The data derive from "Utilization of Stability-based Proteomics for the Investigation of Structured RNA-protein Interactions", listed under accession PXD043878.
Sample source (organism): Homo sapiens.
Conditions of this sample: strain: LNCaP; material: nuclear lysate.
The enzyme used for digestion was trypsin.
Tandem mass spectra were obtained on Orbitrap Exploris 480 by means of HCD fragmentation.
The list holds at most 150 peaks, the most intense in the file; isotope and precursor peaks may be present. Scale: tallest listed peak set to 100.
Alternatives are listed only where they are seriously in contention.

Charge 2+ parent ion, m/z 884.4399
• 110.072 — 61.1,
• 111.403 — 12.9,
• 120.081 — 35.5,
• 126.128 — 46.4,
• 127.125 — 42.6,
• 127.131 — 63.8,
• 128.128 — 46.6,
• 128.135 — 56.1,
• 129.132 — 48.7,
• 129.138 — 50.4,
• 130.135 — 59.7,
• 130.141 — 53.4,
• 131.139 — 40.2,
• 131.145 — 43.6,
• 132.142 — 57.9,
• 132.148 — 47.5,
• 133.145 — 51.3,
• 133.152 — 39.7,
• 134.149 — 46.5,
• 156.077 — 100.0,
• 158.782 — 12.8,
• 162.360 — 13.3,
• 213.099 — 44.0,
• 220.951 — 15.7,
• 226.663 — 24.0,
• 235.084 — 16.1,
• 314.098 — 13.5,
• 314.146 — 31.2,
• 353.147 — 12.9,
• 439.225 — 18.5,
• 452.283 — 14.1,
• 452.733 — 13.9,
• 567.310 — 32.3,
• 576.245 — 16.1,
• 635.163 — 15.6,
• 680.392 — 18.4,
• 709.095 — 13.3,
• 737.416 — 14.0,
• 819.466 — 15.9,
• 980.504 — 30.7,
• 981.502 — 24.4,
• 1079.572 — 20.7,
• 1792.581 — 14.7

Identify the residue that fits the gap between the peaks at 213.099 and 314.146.
Between the peaks lies a gap of 101.047, matching threonine (T), for which the residue mass is 101.048.

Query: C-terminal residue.
Histidine, i.e. H.

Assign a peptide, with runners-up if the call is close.
1. [TMTpro]-FDLGQDVIDFTGH	high, 99%

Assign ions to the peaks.
110.072: imm H; 120.081: imm F; 126.128: tag reporter; 127.125: tag reporter; 127.131: tag reporter; 128.128: tag reporter; 128.135: tag reporter; 129.132: tag reporter; 129.138: tag reporter; 130.135: tag reporter; 130.141: tag reporter; 131.139: tag reporter; 131.145: tag reporter; 132.142: tag reporter; 132.148: tag reporter; 133.145: tag reporter; 133.152: tag reporter; 134.149: tag reporter; 156.077: y1; 213.099: y2; 314.146: y3; 452.283: b1; 567.310: b2; 576.245: y5; 680.392: b3; 737.416: b4; 980.504: b6; 981.502: b6 isotope; 1079.572: b7